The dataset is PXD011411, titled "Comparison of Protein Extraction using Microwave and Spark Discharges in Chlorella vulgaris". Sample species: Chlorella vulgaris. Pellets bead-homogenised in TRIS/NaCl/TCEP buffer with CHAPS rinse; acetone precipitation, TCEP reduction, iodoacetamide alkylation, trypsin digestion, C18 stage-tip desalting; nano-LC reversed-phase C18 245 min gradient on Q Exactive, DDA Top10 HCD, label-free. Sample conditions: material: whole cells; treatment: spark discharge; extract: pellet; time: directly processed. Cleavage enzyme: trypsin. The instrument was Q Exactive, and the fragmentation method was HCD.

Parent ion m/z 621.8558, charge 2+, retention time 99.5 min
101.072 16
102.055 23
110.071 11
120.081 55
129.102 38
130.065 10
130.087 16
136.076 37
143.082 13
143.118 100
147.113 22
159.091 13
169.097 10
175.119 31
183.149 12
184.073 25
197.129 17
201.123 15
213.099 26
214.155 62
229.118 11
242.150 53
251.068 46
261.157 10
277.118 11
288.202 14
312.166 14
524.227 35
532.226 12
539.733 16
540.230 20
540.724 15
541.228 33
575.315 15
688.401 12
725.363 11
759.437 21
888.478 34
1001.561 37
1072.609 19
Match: [+57.0215]-LAIEALGTEIR (prob. 80%)
Ions assigned:
| m/z | ion |
|---|---|
| 175.119 | y1+ |
| 288.202 | y2+ |
| 575.315 | y5+ |
| 688.401 | y6+ |
| 759.437 | y7+ |
| 888.478 | y8+ |
| 1001.561 | y9+ |
| 1072.609 | y10+ |
| 242.150 | b2+ |
| 143.118 | a1+ |
| 214.155 | a2+ |
| 102.055 | immonium E |